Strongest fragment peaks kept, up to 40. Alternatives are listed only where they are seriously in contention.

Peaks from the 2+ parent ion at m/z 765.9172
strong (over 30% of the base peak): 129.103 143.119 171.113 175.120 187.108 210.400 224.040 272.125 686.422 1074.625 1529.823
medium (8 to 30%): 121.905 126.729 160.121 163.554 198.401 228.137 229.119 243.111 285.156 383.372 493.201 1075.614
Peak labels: 175.120 (y1); 686.422 (y6); 1074.625 (y9); 272.125 (b3); 187.108 (a2); 243.111 (GAN internal)
Putative peptide: DVGANPKYPTLSLR, high, 90%
Mods: none; Chemical formula: C68H111N19O21; Matched intensity: 34%; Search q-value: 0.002; Protein match: Isoleucine--tRNA ligase (ileS, Q45477); Protein's organism: Bacillus subtilis; Precursor neutral mass: 1529.820 Da

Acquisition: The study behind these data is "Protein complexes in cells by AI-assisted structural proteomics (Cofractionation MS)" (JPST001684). Taxonomy: Bacillus subtilis subsp. subtilis str. 168. Sample conditions: strain: 168. Digestion enzyme: trypsin. Tandem mass spectra were obtained on Q Exactive.